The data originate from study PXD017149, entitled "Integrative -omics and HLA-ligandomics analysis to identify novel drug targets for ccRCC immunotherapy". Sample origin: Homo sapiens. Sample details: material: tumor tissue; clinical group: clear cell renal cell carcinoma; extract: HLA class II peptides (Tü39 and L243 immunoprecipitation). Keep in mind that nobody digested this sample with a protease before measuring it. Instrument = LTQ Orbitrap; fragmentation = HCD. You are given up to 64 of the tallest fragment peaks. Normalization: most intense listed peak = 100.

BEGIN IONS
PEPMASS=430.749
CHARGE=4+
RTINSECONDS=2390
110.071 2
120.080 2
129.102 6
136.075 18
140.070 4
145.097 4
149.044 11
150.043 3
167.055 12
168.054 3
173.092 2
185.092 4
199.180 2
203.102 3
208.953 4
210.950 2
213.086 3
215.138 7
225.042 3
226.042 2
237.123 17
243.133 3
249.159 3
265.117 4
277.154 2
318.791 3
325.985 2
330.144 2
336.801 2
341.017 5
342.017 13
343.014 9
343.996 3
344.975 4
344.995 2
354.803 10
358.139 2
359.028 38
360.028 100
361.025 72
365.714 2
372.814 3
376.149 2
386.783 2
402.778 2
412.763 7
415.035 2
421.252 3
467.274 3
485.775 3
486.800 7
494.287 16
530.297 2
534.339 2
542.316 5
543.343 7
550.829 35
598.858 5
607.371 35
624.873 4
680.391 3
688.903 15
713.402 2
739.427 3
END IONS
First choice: IETYLLEKSRAIRQ 99%
PTMs: none
Calculated mass: 1718.9679 Da
Share of listed intensity explained: 27%
Bond coverage: 6 of 13
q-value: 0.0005
Neutral mass: 1718.967 Da
Fragment annotation:
215.138 → y5+++
494.287 → y8++
550.829 → y9++
607.371 → y10++
688.903 → y11++
739.427 → y12++
243.133 → b2
713.402 → y6-NH3
421.252 → y7-NH3++
485.775 → y8-NH3++
542.316 → y9-NH3++
598.858 → y10-NH3++
680.391 → y11-NH3++
136.075 → imm Y